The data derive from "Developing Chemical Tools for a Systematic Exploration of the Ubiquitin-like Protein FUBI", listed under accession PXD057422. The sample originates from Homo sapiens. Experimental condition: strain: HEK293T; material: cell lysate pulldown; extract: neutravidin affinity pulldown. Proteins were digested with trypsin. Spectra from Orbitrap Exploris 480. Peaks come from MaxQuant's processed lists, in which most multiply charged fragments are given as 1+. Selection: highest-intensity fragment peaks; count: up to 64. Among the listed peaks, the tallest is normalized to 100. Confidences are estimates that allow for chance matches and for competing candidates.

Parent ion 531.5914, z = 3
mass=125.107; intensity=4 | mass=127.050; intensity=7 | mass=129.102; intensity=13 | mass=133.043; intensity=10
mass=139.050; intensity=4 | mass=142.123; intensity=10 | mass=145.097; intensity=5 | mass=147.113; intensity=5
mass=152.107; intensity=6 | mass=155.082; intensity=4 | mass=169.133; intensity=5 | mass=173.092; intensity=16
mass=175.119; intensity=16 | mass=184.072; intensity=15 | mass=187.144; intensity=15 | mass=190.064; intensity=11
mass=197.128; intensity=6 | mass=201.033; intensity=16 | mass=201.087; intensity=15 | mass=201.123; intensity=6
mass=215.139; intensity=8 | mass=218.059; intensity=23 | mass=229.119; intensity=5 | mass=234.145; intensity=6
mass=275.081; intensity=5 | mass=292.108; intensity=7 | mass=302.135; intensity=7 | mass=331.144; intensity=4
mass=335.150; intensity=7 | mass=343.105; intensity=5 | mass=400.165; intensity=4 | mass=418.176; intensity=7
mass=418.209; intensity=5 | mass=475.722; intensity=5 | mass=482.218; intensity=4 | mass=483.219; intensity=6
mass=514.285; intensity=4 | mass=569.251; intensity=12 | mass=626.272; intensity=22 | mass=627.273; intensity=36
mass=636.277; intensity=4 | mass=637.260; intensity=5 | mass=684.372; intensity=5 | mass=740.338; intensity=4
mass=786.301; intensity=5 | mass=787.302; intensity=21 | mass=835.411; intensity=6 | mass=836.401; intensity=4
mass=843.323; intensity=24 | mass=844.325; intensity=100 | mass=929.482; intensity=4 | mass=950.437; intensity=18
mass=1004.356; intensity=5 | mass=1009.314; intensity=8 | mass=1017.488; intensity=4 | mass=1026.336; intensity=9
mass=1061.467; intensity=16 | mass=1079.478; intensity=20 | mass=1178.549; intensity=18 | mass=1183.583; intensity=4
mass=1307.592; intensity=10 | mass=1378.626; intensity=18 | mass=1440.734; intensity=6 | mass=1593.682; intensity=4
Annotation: 147.113: y_1; 234.145: y_2; 636.277: y_5; 835.411: y_7; 418.209: y_7²⁺; 950.437: y_8; 475.722: y_8²⁺; 1079.478: y_9; 1178.549: y_10; 1307.592: y_11; 1378.626: y_12; 740.338: y_13²⁺; 215.139: b_2; 514.285: b_5; 129.102: y_1-H2O; 1061.467: y_9-H2O; 197.128: b_2-H2O; 187.144: a_2; 302.135: TAE internal; 133.043: Imm-C(cam)
Hits: {"LTAEVEN(+0.98)AKC(+57.02)QNSK": 0.95}
Bond coverage: 10 of 13
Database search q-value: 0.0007
Precursor neutral mass: 1591.752 Da
Order taken from the database: A8-K9, C10-N12